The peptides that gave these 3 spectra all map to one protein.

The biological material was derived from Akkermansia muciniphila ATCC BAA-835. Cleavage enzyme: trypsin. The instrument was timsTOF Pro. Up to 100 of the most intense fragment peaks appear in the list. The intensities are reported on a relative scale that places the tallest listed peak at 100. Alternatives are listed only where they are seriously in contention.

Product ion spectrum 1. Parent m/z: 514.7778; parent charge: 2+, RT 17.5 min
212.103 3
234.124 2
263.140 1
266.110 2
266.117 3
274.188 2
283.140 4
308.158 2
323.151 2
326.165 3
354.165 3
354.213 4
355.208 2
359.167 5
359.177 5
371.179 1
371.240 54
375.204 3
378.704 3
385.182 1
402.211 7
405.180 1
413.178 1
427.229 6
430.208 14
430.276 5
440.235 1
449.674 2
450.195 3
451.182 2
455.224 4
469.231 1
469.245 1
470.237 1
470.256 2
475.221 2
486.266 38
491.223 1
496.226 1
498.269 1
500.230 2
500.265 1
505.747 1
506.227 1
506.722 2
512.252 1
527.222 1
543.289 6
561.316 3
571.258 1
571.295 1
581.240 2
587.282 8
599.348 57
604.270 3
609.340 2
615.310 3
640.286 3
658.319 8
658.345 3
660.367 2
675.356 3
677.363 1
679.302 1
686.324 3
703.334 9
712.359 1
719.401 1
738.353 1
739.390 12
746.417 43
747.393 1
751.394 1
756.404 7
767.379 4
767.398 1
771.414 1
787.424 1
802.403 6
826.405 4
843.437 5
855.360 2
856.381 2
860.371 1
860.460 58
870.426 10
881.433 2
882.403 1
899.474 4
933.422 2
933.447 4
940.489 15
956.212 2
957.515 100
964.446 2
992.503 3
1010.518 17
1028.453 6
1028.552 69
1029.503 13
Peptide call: APNFLDPVR (confidence 0.99)
Ions assigned: y8 = 957.515, parent = 1028.552, y7 = 860.460, y5 = 599.348, y3 = 371.240, y6 = 746.417, y4 = 486.266, y8-NH3 = 940.489, b4 = 430.208, int(PNFLD) = 587.282, b6 = 658.319, a4 = 402.211, b5 = 543.289, y7-NH3 = 843.437, b3 = 283.140, y3-NH3 = 354.213, b3-NH3 = 266.117, int(PN) = 212.103, int(NFL) = 375.204, y2 = 274.188, y8-H2O^2+ = 470.256, y4-NH3 = 469.245, b4-NH3 = 413.178

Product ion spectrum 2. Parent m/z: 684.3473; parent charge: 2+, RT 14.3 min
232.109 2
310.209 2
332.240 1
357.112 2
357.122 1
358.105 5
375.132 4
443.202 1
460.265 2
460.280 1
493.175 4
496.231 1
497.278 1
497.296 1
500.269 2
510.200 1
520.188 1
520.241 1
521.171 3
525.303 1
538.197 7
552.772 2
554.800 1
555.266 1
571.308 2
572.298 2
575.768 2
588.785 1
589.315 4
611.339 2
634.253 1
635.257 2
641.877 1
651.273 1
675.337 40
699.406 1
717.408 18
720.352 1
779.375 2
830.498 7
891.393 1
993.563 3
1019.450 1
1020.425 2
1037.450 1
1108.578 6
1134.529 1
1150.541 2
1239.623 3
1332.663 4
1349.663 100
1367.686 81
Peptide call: QMDYLKEELAK (confidence 0.99)
Ions assigned: parent = 1367.686, parent-H2O^2+ = 675.337, y6 = 717.408, b4 = 538.197, y7 = 830.498, y9 = 1108.578, b3-NH3 = 358.105, y5 = 589.315, b3 = 375.132, y10 = 1239.623, y8 = 993.563, b4-NH3 = 521.171, a2 = 232.109, y5-H2O = 571.308, int(LKEE) = 500.269, b8-NH3 = 1020.425, b9^2+ = 575.768, b9 = 1150.541, y5-NH3 = 572.298, b6 = 779.375, b3-H2O = 357.122, y4 = 460.280, b8-H2O = 1019.450, b8 = 1037.450, b4-H2O = 520.188, a4 = 510.200, y6-H2O = 699.406, b5-NH3 = 634.253, b7-NH3 = 891.393, y9^2+ = 554.800, y8^2+ = 497.278, b5 = 651.273

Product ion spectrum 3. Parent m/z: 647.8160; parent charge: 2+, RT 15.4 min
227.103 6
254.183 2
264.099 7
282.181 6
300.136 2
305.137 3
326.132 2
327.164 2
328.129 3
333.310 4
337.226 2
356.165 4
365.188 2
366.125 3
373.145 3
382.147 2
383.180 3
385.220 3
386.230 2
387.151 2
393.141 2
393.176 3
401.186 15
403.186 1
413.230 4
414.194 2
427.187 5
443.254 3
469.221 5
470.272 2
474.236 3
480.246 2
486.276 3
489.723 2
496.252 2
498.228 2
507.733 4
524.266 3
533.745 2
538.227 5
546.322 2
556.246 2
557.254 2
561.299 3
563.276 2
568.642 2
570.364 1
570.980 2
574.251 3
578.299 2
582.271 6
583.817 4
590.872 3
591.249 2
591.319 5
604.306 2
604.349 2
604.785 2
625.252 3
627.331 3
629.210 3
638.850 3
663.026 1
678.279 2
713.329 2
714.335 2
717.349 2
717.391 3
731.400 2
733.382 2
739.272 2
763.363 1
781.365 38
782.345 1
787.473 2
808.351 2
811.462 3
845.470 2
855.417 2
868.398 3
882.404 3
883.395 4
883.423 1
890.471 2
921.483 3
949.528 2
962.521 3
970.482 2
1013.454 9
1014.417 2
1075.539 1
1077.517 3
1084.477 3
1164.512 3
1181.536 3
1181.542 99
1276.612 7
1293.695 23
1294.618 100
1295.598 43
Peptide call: IPAMTPQSMYR (confidence 0.99)
Ions assigned: parent = 1294.618, y10 = 1181.542, y6 = 781.365, int(PAMT) = 401.186, y8 = 1013.454, y10-H2O^2+ = 582.271, b3 = 282.181, y3 = 469.221, y9 = 1084.477, y7 = 882.404, y10-NH3 = 1164.512, y8-H2O^2+ = 498.228, b5-H2O = 496.252, y9-H2O^2+ = 533.745, y4 = 556.246, int(PAM) = 300.136, a3 = 254.183, int(TPQ) = 327.164, y6-H2O = 763.363

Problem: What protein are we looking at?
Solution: Peptidase M28 (Amuc_0134, B2ULT4).

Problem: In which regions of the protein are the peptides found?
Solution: QMDYLKEELAK (69-79), APNFLDPVR (110-118), IPAMTPQSMYR (218-228).

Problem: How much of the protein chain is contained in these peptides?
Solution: 31/314 residues (10%).